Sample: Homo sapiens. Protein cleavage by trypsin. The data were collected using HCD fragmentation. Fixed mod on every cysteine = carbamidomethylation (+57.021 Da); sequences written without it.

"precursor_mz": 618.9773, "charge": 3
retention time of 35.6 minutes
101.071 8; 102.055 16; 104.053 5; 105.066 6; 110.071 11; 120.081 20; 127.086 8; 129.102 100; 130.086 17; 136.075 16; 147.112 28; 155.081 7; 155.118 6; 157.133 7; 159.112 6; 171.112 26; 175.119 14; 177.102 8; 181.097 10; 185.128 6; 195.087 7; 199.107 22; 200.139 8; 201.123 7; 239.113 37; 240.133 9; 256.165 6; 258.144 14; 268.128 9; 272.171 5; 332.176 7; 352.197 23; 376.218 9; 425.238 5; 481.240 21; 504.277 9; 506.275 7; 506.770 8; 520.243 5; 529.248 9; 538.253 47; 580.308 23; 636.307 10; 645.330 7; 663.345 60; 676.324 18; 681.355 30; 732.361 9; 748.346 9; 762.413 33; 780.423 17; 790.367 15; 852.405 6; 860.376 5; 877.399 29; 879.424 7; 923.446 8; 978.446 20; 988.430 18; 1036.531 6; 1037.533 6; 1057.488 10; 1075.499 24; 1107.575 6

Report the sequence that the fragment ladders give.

Precursor m/z = 618.9773, charge = 3+, neutral mass = 1853.910 Da.

For the y series, read from the C-terminus and start from water plus a proton (19.018):
y1 147.112: +128.094 = K
y3 376.218: +229.106 = a gap, perhaps Q + T
y4 504.277: +128.059 = Q
y6 676.324: +172.047 = a gap, perhaps D + G
y7 790.367: +114.043 = N
y8 877.399: +87.032 = S
y9 978.446: +101.047 = T
y10 1075.499: +97.053 = P
Spacing between the final y ion and MH+: 779.42 = an unread stretch

b ions read from the N-terminal end; the starting point is a proton (1.007):
b2 239.113: +238.106 = a gap, perhaps H + T
b3 352.197: +113.084 = L/I
b4 481.240: +129.043 = E
b5 580.308: +99.068 = V
b6 681.355: +101.047 = T
b7 780.423: +99.068 = V

Combined: [gap 238.106]LEVTVPTSN[gap 172.047]Q[gap 229.106]K. These steps give only the mass of each gap. Read L as L or I.

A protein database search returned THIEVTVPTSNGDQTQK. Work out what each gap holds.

The gap of 238.106 is TH, calculated 238.107.
The gap of 172.047 is GD, calculated 172.048.
The gap of 229.106 is TQ, calculated 229.106.
Its calculated mass is 1853.912 Da, and the precursor gives 1853.910.

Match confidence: confident
Peak assignments:
immonium Q: 101.071
immonium E: 102.055
immonium H: 110.071
y1-H2O: 129.102
y1-NH3: 130.086
y1: 147.112
int PT-CO: 171.112
int PT-H2O: 181.097
int PT: 199.107
int VT: 201.123
b2: 239.113
y2-NH3: 258.144
b6-H2O++: 332.176
b3: 352.197
y3: 376.218
b4: 481.240
y4: 504.277
y10-H2O++: 529.248
y10++: 538.253
b5: 580.308
b6-H2O: 663.345
y6: 676.324
b6: 681.355
b7-H2O: 762.413
b7: 780.423
y7: 790.367
y8-NH3: 860.376
y8: 877.399
y9: 978.446
y10-H2O: 1057.488
y10: 1075.499